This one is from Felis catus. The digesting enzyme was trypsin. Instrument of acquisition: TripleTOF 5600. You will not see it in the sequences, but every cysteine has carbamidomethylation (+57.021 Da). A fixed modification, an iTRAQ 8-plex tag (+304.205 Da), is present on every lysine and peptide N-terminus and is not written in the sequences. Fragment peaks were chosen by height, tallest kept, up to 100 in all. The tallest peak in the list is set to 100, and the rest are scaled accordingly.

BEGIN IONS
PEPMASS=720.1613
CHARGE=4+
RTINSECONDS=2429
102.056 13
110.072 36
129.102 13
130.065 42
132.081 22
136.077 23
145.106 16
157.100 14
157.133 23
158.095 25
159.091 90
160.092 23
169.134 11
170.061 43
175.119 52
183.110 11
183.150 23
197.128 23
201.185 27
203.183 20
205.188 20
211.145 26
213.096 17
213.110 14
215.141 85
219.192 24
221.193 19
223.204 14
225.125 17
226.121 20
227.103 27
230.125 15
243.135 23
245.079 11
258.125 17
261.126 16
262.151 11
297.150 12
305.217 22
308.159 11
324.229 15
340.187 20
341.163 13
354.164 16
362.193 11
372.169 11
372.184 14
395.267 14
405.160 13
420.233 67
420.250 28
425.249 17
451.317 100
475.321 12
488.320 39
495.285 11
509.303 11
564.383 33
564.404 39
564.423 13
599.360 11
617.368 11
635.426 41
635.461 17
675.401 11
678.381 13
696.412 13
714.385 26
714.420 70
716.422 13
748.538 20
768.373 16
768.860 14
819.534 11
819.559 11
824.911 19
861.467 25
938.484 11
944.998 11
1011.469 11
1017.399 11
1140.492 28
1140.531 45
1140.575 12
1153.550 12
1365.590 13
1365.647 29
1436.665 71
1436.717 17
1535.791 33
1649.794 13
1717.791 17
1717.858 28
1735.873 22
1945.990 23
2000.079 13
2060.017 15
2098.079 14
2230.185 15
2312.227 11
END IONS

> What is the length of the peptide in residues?
Length: 22 residues.

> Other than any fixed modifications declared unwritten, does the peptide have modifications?
No, none.

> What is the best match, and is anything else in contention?
DPGGHDQEPQAVLSPLIAIALK (confidence 99%)

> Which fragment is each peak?
- 451.317: y1
- 1436.665: b11
- 420.233: b1
- 1140.531: b8
- 564.404: y2
- 110.072: immonium H
- 1365.647: b10
- 1717.858: b14-H2O
- 1945.990: b16
- 1735.873: b14
- 748.538: y4
- 824.911: b13++
- 768.373: b12++
- 324.229: PLI internal
- 395.267: PLIA internal
- 102.056: immonium E
- 1011.469: b7
- 819.559: y5

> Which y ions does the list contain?
y1, y2, y4 and y5.

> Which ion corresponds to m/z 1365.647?
At m/z 1365.647 the ion is b10, which denotes the first 10 residues (DPGGHDQEPQ), charge 1+.

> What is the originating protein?
Phosphoglucomutase 5 (PGM5, A0ABI7ZEQ0), residues 529 to 550.